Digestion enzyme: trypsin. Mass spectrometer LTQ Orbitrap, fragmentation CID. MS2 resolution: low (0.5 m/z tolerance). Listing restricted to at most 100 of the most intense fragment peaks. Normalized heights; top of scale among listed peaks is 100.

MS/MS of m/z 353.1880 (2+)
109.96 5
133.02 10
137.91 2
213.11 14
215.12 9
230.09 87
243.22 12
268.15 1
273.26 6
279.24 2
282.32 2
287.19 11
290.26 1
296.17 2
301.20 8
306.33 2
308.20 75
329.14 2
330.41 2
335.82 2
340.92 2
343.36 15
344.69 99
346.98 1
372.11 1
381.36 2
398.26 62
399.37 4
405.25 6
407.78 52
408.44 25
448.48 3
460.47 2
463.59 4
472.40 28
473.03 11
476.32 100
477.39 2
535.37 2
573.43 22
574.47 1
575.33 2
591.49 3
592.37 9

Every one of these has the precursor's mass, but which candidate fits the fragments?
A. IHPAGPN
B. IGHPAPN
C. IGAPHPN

Candidate B: IGHPAPN. Matched b and y fragment ions: 7 for A, 13 for B and 9 for C.

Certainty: 99%
Fragment ions: y1 (133.02), y2-NH3 (213.11), y2 (230.09), b6^2 (287.19), y3 (301.20), b3 (308.20), y4 (398.26), y4+i (399.37), b4 (405.25), b5 (476.32), b5+i (477.39), b6 (573.43), b6+i (574.47), y6 (592.37)